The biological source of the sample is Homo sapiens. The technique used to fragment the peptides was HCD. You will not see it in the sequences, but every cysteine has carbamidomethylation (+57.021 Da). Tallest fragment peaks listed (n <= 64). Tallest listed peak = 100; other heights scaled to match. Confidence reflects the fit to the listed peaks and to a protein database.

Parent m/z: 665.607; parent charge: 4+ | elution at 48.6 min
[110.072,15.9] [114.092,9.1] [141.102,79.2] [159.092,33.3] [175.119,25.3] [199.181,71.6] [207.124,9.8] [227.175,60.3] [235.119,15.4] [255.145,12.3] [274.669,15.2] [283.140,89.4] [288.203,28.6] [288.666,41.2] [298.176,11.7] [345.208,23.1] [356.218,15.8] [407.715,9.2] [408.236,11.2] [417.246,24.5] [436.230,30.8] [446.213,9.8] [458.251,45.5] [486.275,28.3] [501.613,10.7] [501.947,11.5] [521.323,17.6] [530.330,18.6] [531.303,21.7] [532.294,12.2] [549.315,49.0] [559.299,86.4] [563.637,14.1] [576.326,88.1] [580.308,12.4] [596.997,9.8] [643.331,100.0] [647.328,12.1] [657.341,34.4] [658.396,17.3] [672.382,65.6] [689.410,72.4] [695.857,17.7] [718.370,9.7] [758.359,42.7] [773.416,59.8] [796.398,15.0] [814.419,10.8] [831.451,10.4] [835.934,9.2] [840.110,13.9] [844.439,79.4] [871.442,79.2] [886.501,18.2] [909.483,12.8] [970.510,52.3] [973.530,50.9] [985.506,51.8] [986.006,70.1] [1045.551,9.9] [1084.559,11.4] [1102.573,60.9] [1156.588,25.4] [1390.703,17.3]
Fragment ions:
110.072 → imm(H)
114.092 → a1
159.092 → imm(W)
175.119 → y1
207.124 → internal-PH-CO
227.175 → a2
235.119 → internal-PH
283.140 → internal-PGQ
298.176 → internal-PVT
436.230 → internal-LQGH
458.251 → y3
559.299 → b5-H2O
580.308 → internal-PGQPVT
643.331 → y5
647.328 → y10++
657.341 → y17+++
672.382 → b6-H2O
695.857 → y11++
718.370 → internal-PVTPHW
758.359 → y6
835.934 → y14-NH3++
840.110 → y22+++
844.439 → y14++
871.442 → y7
970.510 → y8
985.506 → y17++
986.006 → y17++ iso1
1156.588 → y9
1390.703 → y11
Shortlist:
1. (ac)-VLQGHIPGQPVTPHWVLDGQPWR 0.90
Elemental formula: C124H183N35O31; Calculated mass: 2658.3819 Da; Backbone bonds with an ion: 12 of 22; Protein's organism: Homo sapiens; Observed mass: 2658.399 Da; Order not fixed by the main ion series: L2-I6, P7-Q9, P10-T12, G19-Q20, P21-W22